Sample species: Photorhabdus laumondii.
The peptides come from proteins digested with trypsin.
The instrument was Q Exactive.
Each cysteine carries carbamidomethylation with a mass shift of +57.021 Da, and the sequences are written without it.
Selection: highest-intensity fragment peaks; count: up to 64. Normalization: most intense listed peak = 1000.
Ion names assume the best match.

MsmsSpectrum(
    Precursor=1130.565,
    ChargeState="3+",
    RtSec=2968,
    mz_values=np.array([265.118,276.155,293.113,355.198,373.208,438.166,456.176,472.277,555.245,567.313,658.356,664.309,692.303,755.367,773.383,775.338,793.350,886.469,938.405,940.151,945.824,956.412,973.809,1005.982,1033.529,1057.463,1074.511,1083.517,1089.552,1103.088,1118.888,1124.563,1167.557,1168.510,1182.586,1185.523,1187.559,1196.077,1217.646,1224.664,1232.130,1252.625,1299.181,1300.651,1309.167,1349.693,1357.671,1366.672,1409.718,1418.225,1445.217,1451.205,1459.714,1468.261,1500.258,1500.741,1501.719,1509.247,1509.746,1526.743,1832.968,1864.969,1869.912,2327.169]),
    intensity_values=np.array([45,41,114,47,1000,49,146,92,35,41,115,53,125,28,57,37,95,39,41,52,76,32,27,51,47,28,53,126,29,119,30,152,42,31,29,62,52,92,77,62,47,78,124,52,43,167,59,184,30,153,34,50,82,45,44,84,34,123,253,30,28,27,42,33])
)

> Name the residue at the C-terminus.
K = lysine.

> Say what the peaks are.
265.118 (a_2); 276.155 (y_2); 293.113 (b_2); 355.198 (y_3-H2O); 373.208 (y_3); 438.166 (b_3-H2O); 456.176 (b_3); 472.277 (y_4); 555.245 (b_4); 567.313 (PQIID internal); 658.356 (y_5); 664.309 (a_5); 692.303 (b_5); 755.367 (y_6-H2O); 773.383 (y_6); 775.338 (b_6-H2O); 793.350 (b_6); 886.469 (y_7); 938.405 (b_7-H2O); 956.412 (b_7); 1057.463 (b_8); 1074.511 (b_18-H2O 2+); 1083.517 (b_18 2+); 1103.088 (y_19 2+); 1124.563 (prec-H2O 3+); 1185.523 (b_9); 1187.559 (b_20-NH3 2+); 1196.077 (b_20 2+); 1217.646 (y_21 2+); 1224.664 (y_10); 1252.625 (b_21 2+); 1299.181 (y_22 2+); 1300.651 (b_22-NH3 2+); 1309.167 (b_22 2+); 1349.693 (y_23 2+); 1357.671 (b_23-H2O 2+); 1366.672 (b_23 2+); 1409.718 (y_24-NH3 2+); 1418.225 (y_24 2+); 1451.205 (b_24-NH3 2+); 1459.714 (b_24 2+); 1500.741 (b_25-NH3 2+); 1509.247 (b_25 2+); 1509.746 (y_13-NH3); 1864.969 (y_16)

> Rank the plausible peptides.
EYYVHTYTQPSRPQITSNPQIIDWVPEK
Match probability: 0.99